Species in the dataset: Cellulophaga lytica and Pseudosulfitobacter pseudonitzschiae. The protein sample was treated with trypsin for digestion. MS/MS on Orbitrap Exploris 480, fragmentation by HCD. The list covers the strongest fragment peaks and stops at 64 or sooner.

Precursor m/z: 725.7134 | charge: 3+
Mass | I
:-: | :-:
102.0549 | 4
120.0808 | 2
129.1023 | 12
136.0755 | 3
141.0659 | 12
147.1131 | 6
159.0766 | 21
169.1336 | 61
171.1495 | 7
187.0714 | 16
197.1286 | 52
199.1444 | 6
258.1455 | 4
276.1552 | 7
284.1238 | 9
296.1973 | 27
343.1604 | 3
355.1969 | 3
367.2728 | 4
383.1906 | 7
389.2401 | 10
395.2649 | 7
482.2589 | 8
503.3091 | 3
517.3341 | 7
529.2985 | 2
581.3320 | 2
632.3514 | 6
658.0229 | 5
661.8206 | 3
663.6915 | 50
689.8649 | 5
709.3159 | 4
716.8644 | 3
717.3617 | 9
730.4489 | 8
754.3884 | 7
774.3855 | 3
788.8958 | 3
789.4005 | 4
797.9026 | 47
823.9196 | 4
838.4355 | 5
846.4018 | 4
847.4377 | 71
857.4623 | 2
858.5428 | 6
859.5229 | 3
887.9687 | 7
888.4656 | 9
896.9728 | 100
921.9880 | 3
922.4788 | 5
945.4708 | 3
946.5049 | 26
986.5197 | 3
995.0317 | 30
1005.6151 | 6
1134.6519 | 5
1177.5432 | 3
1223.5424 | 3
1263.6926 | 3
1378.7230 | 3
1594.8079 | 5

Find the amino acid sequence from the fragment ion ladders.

From precursor m/z 725.7134 and charge 3+, the neutral mass comes to 2174.118 Da.

y ions: C-terminus first, starting mass water plus a proton (19.018):
y1 147.1131: +128.0953 = K
y2 276.1552: +129.0421 = E
y3 389.2401: +113.0849 = L/I
y4 517.3341: +128.0940 = K
y6 730.4489: +213.1148 = a gap, perhaps G + R, or N + V
y7 858.5428: +128.0939 = K
y8 1005.6151: +147.0723 = F
y9 1134.6519: +129.0368 = E
y10 1263.6926: +129.0407 = E
y11 1378.7230: +115.0304 = D
y13 1594.8079: +216.0849 = a gap, perhaps C + L/I, or D + T, or E + S
From the final y ion to the full peptide (MH+): 580.32 = an unresolved gap

b series | from N-terminus | start H+ (1.007):
b? 187.0714: +186.0641 = a gap, perhaps W, or A + D, or E + G
b? 284.1238: +97.0524 = P
b? 383.1906: +99.0668 = V
b? 482.2589: +99.0683 = V
b? 581.3320: +99.0731 = V

The steps fix [186.0641 Da]PVVV[216.0849 Da]DEEFK[213.1148 Da]KLEK, where a mass stands for residues that they leave open. L = Leu or Ile.

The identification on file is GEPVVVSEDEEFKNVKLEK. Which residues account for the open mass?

The gap of 186.0641 is GE, calculated 186.064.
The gap of 216.0849 is SE, calculated 216.075.
The gap of 213.1148 is NV, calculated 213.111.
Its calculated mass is 2174.111 Da, and the precursor gives 2174.118.

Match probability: 0.99
Peaks accounted for:
- 102.0549: Imm-E
- 120.0808: Imm-F
- 129.1023: y1-H2O+
- 147.1131: y1+
- 159.0766: a2+
- 169.1336: int(PV-CO)
- 171.1495: int(VV-CO)
- 187.0714: b2+
- 197.1286: int(PV)
- 199.1444: int(VV)
- 258.1455: y2-H2O+
- 276.1552: y2+
- 284.1238: b3+
- 296.1973: int(PVV)
- 355.1969: a4+
- 383.1906: b4+
- 389.2401: y3+
- 395.2649: int(PVVV)
- 482.2589: b5+
- 503.3091: y8++
- 517.3341: y4+
- 581.3320: b6+
- 632.3514: y10++
- 663.6915: y17+++
- 689.8649: y11++
- 730.4489: y6+
- 754.3884: y12++
- 788.8958: y13-H2O++
- 789.4005: y13-H2O++ M+1
- 797.9026: y13++
- 838.4355: y14-H2O++
- 847.4377: y14++
- 858.5428: y7+
- 887.9687: y15-H2O++
- 888.4656: y15-NH3++
- 896.9728: y15++
- 946.5049: y16++
- 986.5197: y17-NH3++
- 995.0317: y17++
- 1005.6151: y8+
- 1134.6519: y9+
- 1263.6926: y10+
- 1378.7230: y11+
- 1594.8079: y13+